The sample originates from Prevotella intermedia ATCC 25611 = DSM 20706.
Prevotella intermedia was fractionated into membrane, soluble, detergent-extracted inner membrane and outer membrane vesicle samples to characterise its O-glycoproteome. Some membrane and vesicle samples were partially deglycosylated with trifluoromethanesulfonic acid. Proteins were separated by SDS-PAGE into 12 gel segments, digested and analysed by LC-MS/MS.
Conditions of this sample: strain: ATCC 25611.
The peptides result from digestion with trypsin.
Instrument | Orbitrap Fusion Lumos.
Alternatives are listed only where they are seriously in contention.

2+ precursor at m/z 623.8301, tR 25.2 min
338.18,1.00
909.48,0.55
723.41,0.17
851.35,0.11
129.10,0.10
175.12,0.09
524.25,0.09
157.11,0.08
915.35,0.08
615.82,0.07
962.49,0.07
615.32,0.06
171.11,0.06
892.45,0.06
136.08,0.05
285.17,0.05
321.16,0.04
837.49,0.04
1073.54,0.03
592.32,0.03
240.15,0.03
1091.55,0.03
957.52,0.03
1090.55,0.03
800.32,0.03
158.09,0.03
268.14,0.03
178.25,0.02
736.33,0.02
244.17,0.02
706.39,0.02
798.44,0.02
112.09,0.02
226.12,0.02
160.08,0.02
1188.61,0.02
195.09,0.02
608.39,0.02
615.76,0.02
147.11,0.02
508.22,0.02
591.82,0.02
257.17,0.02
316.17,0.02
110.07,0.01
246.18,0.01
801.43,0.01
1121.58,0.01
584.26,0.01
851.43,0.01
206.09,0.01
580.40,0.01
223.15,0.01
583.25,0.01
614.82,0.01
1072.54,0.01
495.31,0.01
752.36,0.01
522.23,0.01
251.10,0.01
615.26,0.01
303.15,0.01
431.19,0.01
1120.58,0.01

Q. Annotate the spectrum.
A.
y1 175.12
y2 338.18
y4 524.25
y6 752.36
y8 962.49
y9 1090.55
b2 285.17
b4 495.31
b5 608.39
b6 723.41
b8 909.48
b9 1072.54
y1-H2O 157.11
y1-NH3 158.09
y2-NH3 321.16
b2-NH3 268.14
b6-NH3 706.39
b8-NH3 892.45
a2 257.17
a5 580.40
p-H2O++ 614.82
p-NH3++ 615.32
int. QP 226.12
immonium R-NH3 112.09
immonium Y 136.08
p-NH3++ isotope 615.82
y9 isotope 1091.55

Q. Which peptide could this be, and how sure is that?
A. RQPIIDADYR [0.99]

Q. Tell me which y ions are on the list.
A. y1, y2, y4, y6, y8 and y9.

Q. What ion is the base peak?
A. Ion: y2. m/z: 338.18. Corresponds to the last 2 residues (YR), charge 1+.

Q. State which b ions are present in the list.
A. b2, b4, b5, b6, b8 and b9.

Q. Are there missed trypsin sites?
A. 1 left uncut: after R1.